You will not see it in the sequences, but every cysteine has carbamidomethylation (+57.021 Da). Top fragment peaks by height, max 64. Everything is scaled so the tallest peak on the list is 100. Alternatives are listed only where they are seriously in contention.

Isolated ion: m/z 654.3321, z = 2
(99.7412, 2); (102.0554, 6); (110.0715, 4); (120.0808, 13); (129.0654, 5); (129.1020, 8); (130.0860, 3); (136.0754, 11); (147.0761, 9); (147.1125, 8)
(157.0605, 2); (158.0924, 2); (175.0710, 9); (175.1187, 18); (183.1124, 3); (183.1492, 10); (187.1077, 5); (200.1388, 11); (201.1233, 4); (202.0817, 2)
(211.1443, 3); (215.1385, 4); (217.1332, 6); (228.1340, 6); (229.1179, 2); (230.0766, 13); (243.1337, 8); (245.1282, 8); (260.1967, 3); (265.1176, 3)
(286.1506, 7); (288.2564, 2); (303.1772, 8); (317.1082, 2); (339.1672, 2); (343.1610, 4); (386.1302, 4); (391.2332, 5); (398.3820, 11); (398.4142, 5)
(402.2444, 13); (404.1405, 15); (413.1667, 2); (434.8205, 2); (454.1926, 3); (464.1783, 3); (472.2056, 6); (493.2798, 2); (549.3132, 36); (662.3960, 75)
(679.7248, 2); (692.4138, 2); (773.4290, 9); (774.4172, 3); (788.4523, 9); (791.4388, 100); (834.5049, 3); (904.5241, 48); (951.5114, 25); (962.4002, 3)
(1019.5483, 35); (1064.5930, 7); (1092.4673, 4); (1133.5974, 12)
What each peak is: y1 +R = 175.1187, y2 +Q = 303.1772, y3 +V = 402.2444, y4 +F = 549.3132, y5 +L = 662.3960, y6 +E = 791.4388, y7 +L = 904.5241, y8 +D = 1019.5483, y9 +N = 1133.5974, b2 +SS = 175.0710, b4 +ND = 404.1405, y1-NH3 = 158.0924, y2-NH3 = 286.1506, y6-H2O = 773.4290, y6-NH3 = 774.4172, b2-H2O = 157.0605, b4-H2O = 386.1302, a2 = 147.0761, VQ-CO internal = 200.1388, DL-CO internal = 201.1233, SN internal = 202.0817, LE-CO internal = 215.1385, VQ internal = 228.1340, DL internal = 229.1179, ND internal = 230.0766, LE internal = 243.1337, SND internal = 317.1082, NDL internal = 343.1610, NDLE internal = 472.2056, imm E = 102.0554, imm F = 120.0808
Peptide: SSNDLELFVQR
Certainty: 0.99
Could also be: none found
Modified residues: none
Formula: C56H90N16O20
Monoisotopic mass: 1306.6517 Da
Cleavages seen: 9 of 10
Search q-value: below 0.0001
Taxon: Schistosoma mansoni
Order not shown by the fragments: none

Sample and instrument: The sample was taken from Schistosoma mansoni. Experimental condition: material: esophageal fragment of adult worm; time: adult, 45 days after mouse infection. The digesting enzyme was trypsin. The mass spectrometer was Q Exactive HF.